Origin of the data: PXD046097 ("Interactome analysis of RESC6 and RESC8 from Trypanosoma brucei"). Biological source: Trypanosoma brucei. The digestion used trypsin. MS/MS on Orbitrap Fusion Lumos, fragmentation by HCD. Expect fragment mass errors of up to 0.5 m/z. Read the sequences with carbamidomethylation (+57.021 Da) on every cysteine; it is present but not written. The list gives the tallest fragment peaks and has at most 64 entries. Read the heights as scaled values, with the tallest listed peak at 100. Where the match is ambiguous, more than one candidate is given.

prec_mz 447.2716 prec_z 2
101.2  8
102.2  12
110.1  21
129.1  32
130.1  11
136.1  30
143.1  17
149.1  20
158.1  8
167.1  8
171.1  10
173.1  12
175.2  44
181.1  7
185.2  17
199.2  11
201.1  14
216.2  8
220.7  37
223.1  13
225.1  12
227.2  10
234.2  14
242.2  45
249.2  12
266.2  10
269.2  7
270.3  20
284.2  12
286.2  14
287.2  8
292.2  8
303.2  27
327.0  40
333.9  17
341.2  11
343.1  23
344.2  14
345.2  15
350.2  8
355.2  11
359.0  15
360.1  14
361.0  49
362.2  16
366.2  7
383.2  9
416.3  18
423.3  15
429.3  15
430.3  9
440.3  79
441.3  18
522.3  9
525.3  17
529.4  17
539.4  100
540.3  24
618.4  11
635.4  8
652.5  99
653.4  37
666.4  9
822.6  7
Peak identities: 175.2: y1, 303.2: y2, 440.3: y3, 539.4: y4, 270.3: y4++, 652.5: y5, 327.0: y5++, 822.6: y7, 129.1: b2, 242.2: b3, 355.2: b4, 286.2: y2-NH3, 423.3: y3-NH3, 522.3: y4-NH3, 635.4: y5-NH3, 101.2: a2, 110.1: H immonium, 441.3: y3 M+1, 540.3: y4 M+1, 653.4: y5 M+1
Likeliest peptide: AGILVHQR, probability 99%
PTMs: none
Chemical formula: C39H68N14O10
Monoisotopic mass: 892.5243 Da
Explained intensity: 52%
Taxon: Trypanosoma brucei
Observed mass: 892.529 Da
Stretches of unproven order: none